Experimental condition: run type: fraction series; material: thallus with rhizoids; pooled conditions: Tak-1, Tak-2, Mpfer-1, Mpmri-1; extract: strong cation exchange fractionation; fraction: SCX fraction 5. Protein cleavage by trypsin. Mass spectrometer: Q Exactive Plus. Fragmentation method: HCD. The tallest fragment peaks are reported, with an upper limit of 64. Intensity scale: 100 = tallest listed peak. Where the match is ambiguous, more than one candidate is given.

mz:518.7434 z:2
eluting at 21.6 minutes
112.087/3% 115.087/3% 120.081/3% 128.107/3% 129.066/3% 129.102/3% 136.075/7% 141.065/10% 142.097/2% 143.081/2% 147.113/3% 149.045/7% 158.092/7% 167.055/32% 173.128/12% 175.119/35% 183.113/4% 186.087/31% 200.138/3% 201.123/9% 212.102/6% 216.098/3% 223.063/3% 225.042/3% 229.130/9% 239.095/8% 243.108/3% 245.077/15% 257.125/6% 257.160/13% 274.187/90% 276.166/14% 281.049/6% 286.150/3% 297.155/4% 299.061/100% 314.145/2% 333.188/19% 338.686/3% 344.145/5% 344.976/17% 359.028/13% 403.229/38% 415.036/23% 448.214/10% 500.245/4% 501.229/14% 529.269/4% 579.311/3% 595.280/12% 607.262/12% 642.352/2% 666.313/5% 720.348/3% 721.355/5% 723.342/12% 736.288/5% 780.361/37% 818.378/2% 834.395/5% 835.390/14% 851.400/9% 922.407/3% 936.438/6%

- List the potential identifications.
  GGAAGGAFN(deam)SAR
ID confidence: 0.99

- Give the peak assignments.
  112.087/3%[immonium R-NH3] 115.087/3%[?] 120.081/3%[immonium F] 128.107/3%[?] 129.066/3%[?] 129.102/3%[?] 136.075/7%[?] 141.065/10%[?] 142.097/2%[?] 143.081/2%[?] 147.113/3%[?] 149.045/7%[?] 158.092/7%[a3] 167.055/32%[?] 173.128/12%[?] 175.119/35%[y1] 183.113/4%[?] 186.087/31%[b3] 200.138/3%[?] 201.123/9%[?] 212.102/6%[?] 216.098/3%[?] 223.063/3%[?] 225.042/3%[?] 229.130/9%[y2-NH3] 239.095/8%[?] 243.108/3%[?] 245.077/15%[?] 257.125/6%[b4] 257.160/13%[?] 274.187/90%[?] 276.166/14%[?] 281.049/6%[?] 286.150/3%[a5] 297.155/4%[?] 299.061/100%[?] 314.145/2%[b5] 333.188/19%[y3] 338.686/3%[?] 344.145/5%[?] 344.976/17%[?] 359.028/13%[?] 403.229/38%[?] 415.036/23%[?] 448.214/10%[y4] 500.245/4%[?] 501.229/14%[?] 529.269/4%[?] 579.311/3%[?] 595.280/12%[y5] 607.262/12%[?] 642.352/2%[?] 666.313/5%[y6] 720.348/3%[?] 721.355/5%[?] 723.342/12%[y7] 736.288/5%[?] 780.361/37%[y8] 818.378/2%[?] 834.395/5%[?] 835.390/14%[?] 851.400/9%[y9] 922.407/3%[?] 936.438/6%[?]

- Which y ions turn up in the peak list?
  y1, y3, y4, y5, y6, y7, y8 and y9.

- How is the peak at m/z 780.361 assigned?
  The peak at m/z 780.361 comes from y8, that is, the last 8 residues (GGAFNSAR), charge 1+.

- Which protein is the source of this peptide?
  Hyaluronan/mRNA-binding protein domain-containing protein (AXG93_402s1140, A0A176WDL4), residues 444 to 455; the same sequence is also encoded elsewhere (other genes: 1).